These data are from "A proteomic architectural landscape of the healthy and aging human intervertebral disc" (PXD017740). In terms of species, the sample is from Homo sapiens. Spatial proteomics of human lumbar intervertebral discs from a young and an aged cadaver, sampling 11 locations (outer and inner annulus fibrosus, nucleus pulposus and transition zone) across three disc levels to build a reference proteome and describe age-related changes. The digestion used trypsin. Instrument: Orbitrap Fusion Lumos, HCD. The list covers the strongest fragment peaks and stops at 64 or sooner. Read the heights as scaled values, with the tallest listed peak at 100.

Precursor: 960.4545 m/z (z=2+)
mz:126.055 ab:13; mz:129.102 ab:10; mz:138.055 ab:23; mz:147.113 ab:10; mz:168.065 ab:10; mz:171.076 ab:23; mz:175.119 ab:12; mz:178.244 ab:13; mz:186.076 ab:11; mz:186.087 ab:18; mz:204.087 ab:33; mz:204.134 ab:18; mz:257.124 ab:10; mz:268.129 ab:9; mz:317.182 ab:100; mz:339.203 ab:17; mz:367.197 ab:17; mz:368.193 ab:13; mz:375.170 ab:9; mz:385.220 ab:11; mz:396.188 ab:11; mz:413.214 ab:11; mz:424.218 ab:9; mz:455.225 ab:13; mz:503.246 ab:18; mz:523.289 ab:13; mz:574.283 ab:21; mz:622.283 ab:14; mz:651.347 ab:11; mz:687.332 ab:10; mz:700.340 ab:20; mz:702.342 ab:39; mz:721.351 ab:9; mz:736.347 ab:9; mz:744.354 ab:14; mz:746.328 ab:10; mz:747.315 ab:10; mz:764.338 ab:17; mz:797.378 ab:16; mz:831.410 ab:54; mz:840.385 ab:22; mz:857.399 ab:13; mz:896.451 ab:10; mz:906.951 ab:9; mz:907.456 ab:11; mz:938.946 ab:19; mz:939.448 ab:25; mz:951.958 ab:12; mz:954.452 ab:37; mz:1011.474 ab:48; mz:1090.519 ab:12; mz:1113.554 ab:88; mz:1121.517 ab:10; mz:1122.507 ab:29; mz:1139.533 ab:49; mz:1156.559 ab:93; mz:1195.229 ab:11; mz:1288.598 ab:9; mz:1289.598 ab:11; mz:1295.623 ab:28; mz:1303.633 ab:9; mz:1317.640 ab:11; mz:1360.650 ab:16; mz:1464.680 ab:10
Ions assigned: y12 at 1139.533, y11 at 1011.474, y10 at 954.452, y12-NH3 at 1122.507, y2 at 204.134, y9 at 857.399, b10++ at 455.225, int. PGPSG at 396.188, y12-H2O at 1121.517, y1 at 147.113, y1-H2O at 129.102
Likeliest peptide: KGEPGSAGPQGPPGPSGEEGK (0.75)